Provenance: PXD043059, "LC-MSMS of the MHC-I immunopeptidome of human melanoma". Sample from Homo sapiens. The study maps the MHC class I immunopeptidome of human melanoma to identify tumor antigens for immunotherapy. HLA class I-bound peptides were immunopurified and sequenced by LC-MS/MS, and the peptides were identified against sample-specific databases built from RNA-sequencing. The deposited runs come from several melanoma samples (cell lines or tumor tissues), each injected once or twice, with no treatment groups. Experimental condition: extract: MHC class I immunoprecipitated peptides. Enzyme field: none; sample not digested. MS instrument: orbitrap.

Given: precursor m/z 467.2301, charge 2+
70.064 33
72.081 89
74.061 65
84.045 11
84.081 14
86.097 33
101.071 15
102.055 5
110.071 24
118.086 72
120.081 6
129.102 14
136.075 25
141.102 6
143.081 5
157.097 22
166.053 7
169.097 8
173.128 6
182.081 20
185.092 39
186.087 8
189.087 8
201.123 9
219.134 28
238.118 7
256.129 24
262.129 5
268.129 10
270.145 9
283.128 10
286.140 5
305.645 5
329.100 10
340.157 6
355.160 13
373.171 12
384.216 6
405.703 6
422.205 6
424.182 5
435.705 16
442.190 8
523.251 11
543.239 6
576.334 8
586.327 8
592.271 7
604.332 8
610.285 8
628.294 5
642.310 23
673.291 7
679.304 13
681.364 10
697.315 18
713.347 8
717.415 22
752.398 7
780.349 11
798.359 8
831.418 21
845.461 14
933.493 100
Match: SPAPSTSSTV
Chance of being right: 0.98
Mass error: +0.6 ppm; Species: Homo sapiens; Observed mass: 932.446 Da; Order taken from the database: S1-P2, P4-S7
Ion assignments:
70.064 33 P immonium
72.081 89 V immonium
74.061 65 T immonium
84.045 11 unknown
84.081 14 unknown
86.097 33 unknown
101.071 15 unknown
102.055 5 unknown
110.071 24 unknown
118.086 72 y1
120.081 6 unknown
129.102 14 unknown
136.075 25 unknown
141.102 6 unknown
143.081 5 unknown
157.097 22 a2
166.053 7 unknown
169.097 8 unknown
173.128 6 unknown
182.081 20 unknown
185.092 39 b2
186.087 8 unknown
189.087 8 unknown
201.123 9 y2-H2O
219.134 28 y2
238.118 7 b3-H2O
256.129 24 b3
262.129 5 unknown
268.129 10 int. PST-H2O
270.145 9 unknown
283.128 10 unknown
286.140 5 int. PST
305.645 5 unknown
329.100 10 unknown
340.157 6 unknown
355.160 13 unknown
373.171 12 int. PSTS
384.216 6 unknown
405.703 6 unknown
422.205 6 b5-H2O
424.182 5 unknown
435.705 16 unknown
442.190 8 unknown
523.251 11 b6-H2O
543.239 6 unknown
576.334 8 unknown
586.327 8 unknown
592.271 7 unknown
604.332 8 unknown
610.285 8 b7-H2O
628.294 5 b7
642.310 23 unknown
673.291 7 unknown
679.304 13 unknown
681.364 10 unknown
697.315 18 b8-H2O
713.347 8 unknown
717.415 22 unknown
752.398 7 unknown
780.349 11 unknown
798.359 8 b9-H2O
831.418 21 unknown
845.461 14 unknown
933.493 100 unknown